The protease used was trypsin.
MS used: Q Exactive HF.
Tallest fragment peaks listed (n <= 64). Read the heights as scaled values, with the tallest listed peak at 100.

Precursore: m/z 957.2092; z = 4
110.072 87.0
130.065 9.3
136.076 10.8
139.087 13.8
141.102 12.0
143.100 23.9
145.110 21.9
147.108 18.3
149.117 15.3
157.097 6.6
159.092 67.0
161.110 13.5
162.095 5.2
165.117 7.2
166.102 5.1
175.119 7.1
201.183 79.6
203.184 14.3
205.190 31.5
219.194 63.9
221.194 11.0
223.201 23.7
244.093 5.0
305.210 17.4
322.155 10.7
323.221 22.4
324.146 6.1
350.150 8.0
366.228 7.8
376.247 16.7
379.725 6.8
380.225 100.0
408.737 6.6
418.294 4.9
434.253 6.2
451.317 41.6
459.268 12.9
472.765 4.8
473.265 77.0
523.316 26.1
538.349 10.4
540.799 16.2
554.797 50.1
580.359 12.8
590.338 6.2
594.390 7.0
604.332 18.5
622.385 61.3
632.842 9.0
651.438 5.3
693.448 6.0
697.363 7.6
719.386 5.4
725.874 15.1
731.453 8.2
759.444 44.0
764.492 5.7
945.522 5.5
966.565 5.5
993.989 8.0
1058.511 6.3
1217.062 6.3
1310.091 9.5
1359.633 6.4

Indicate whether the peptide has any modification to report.
Yes, as follows: an iTRAQ 8-plex tag on the N-terminus and an iTRAQ 8-plex tag on K28.

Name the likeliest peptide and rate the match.
(itraq8)-AFVHWYVGEGMEEGEFSEAREDMAALEK(itraq8) 0.99

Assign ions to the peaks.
[(110.07, "Imm-H"), (136.08, "Imm-Y"), (157.10, "internal-VG"), (159.09, "Imm-W"), (244.09, "internal-GEG"), (305.21, "tag ion"), (322.16, "internal-WY-CO"), (324.15, "internal-HW"), (350.15, "internal-WY"), (376.25, "b1+"), (380.23, "b4++"), (451.32, "y1+"), (473.27, "b5++"), (523.32, "b2+"), (554.80, "b6++"), (580.36, "y2+"), (594.39, "a3+"), (604.33, "b7++"), (622.39, "b3+"), (632.84, "b8++"), (693.45, "y3+"), (697.36, "b9++"), (719.39, "y10++"), (725.87, "b10++"), (731.45, "a4+"), (759.44, "b4+"), (945.52, "b5+"), (966.57, "y6+"), (993.99, "y15++"), (1058.51, "y16++"), (1217.06, "y19++"), (1310.09, "y21++"), (1359.63, "y22++")]

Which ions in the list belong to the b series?
b1, b2, b3, b4, b5, b6, b7, b8, b9 and b10.

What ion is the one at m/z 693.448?
Ion y3+ is the peak at m/z 693.448: the last 3 residues (LEK), charge 1+.

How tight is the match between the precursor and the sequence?
That is an error of -5.2 ppm, since the calculated m/z is 957.2142.

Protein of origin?
Tubulin alpha chain (A0A3Q1I1N3), residues 449 to 476; number of other genes with the same peptide: 9.